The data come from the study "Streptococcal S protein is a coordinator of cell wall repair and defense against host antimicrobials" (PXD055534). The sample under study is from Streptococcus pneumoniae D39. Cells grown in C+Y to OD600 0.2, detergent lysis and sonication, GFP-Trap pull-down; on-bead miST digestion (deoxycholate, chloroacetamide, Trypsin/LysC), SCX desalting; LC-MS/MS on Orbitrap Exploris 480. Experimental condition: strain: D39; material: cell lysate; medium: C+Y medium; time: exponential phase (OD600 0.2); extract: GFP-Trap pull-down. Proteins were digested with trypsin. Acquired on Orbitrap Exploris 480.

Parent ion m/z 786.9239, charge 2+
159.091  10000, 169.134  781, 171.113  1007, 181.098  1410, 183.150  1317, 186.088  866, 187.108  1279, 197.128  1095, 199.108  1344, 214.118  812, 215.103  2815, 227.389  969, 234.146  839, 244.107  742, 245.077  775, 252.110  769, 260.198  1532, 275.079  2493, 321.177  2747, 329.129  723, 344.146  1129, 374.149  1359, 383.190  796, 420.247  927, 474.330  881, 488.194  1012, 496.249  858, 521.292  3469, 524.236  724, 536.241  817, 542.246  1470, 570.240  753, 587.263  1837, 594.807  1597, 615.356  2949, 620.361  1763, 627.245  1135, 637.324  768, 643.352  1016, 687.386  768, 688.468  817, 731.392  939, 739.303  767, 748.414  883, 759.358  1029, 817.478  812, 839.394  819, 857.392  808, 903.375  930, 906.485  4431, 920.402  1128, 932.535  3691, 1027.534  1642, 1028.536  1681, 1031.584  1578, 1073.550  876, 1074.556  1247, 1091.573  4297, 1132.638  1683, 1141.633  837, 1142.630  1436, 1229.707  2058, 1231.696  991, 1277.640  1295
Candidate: VDEPTVDETITILK - firm
Mods: none | Theoretical neutral mass: 1571.8294 Da | Share of listed intensity explained: 23% | Backbone bonds with an ion: 8 of 13 | Order not fixed by the main ion series: V1-D2, D7-E8, T9-I10, T11-I12, L13-K14
Identified fragments: [(187.11, "a2+"), (215.10, "b2+"), (260.20, "y2+"), (344.15, "b3+"), (474.33, "y4+"), (524.24, "b5-H2O+"), (542.25, "b5+"), (615.36, "y11++"), (688.47, "y6+"), (932.54, "y8+"), (1031.58, "y9+"), (1132.64, "y10+"), (1229.71, "y11+")]